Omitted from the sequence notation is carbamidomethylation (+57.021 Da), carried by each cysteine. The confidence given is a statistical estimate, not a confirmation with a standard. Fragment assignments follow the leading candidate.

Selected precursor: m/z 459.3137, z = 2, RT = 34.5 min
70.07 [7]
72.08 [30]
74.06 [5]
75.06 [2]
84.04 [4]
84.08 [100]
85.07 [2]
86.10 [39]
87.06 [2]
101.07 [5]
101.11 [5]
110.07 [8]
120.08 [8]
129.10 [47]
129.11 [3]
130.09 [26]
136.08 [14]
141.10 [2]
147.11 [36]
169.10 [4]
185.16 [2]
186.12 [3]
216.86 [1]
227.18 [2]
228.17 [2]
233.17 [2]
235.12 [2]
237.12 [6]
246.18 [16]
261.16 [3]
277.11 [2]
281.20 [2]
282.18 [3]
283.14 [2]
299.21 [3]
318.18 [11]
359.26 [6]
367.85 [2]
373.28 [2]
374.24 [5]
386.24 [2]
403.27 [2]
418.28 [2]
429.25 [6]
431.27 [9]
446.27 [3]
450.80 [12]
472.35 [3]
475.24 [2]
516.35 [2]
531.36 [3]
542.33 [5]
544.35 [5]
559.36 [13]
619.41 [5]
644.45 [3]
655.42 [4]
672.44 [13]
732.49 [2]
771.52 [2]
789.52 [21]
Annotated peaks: 147.11 y1, 246.18 y2, 359.26 y3, 472.35 y4, 619.41 y5, 732.49 y6, 789.52 y7, 186.12 b2, 299.21 b3, 446.27 b4, 559.36 b5, 672.44 b6, 771.52 b7, 129.10 y1-18, 130.09 y1-17, 228.17 y2-18, 169.10 b2-17, 281.20 b3-18, 282.18 b3-17, 429.25 b4-17, 542.33 b5-17, 655.42 b6-17, 101.11 a1, 418.28 a4, 644.45 a6, 450.80 parent-17^2, 227.18 int IL, 233.17 int LF-28, 261.16 int LF, 318.18 int GLF, 374.24 int LFI, 431.27 int GLFI, 72.08 imm. V, 84.08 imm. K-17, 86.10 imm. L/I, 120.08 imm. F
Interpretation: KGLFILVK - confident, 99%
Chemical formula: C46H80N10O9
Calculated mass: 916.6110 Da
Error: +2.0 ppm
Protein: Orotidine 5'-phosphate decarboxylase (pyrF, B0MGR1)
Location: 162-169
Species: Anaerostipes caccae

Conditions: The study's record names Anaerostipes caccae and Pseudoramibacter alactolyticus. Conditions of this sample: material: cells; time: mid-exponential phase. The peptides result from digestion with trypsin. Instrument: Q Exactive, HCD.